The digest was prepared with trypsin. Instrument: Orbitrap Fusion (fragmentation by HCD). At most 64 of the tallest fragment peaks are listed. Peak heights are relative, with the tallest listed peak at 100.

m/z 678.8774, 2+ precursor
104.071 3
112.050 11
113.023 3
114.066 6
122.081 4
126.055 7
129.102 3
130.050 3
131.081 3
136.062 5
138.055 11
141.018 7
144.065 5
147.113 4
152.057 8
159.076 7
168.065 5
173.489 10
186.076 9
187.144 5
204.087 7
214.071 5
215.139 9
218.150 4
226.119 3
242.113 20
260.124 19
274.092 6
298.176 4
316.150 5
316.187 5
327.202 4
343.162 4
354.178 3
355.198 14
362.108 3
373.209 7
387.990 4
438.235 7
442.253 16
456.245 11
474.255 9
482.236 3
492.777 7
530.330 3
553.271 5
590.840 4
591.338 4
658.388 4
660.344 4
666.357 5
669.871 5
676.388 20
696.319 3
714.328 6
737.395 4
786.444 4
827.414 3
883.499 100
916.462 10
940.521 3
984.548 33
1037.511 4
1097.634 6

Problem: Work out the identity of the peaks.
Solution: 129.102 y1-H2O, 131.081 a2, 147.113 y1, 159.076 b2, 187.144 internal-TL-CO, 215.139 internal-TL, 218.150 y2, 226.119 internal-PQ, 242.113 b3-H2O, 260.124 b3, 298.176 internal-TLT-H2O, 316.187 internal-TLT, 354.178 internal-PQQ, 355.198 b4-H2O, 373.209 b4, 442.253 y8++, 456.245 b5-H2O, 474.255 b5, 482.236 internal-PQQQ, 492.777 y9++, 530.330 y5, 553.271 internal-PQQQA, 590.840 y11-H2O++, 591.338 y11-H2O++ isotope, 658.388 y6, 666.357 internal-PQQQAL, 669.871 parent-H2O++, 786.444 y7, 883.499 y8, 984.548 y9, 1097.634 y10

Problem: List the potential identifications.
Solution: SATLTPQQQALAK 99%

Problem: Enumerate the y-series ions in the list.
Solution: y1, y2, y5, y6, y7, y8, y9 and y10.